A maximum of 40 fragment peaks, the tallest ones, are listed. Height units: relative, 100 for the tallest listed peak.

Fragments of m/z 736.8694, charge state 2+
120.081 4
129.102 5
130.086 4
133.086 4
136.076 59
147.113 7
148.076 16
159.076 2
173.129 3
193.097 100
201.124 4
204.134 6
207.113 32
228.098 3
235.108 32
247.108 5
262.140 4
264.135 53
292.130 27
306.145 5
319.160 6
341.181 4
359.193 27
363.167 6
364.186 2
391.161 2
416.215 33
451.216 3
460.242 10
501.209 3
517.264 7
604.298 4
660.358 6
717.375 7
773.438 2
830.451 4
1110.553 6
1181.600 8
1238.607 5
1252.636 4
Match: (+57.02)-YAASSYLSLTPDK
ID confidence: fair
Peak annotations: {"129.102": "y1-H2O", "130.086": "y1-NH3", "136.076": "Y immonium", "147.113": "y1", "159.076": "int. AS", "173.129": "int. LS-CO", "193.097": "a1", "201.124": "int. LS", "262.140": "y2", "264.135": "a2", "292.130": "b2", "341.181": "y3-H2O", "359.193": "y3", "363.167": "b3", "364.186": "int. SYL", "451.216": "int. SSYL", "460.242": "y4", "660.358": "y6", "773.438": "y7", "1181.600": "y11", "1252.636": "y12"}

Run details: Organism: Canis lupus familiaris. Pooled serum digested with trypsin, optionally ProteoMiner-enriched or SCX-fractionated (100, 200, 400 mM NH4HCO3); iRT peptides added; nanoLC 120 min gradient, Q Exactive Plus DDA Top10. Sample details: material: serum; extract: SCX elution 100 mM NH4HCO3. Enzymatic digestion was performed using trypsin.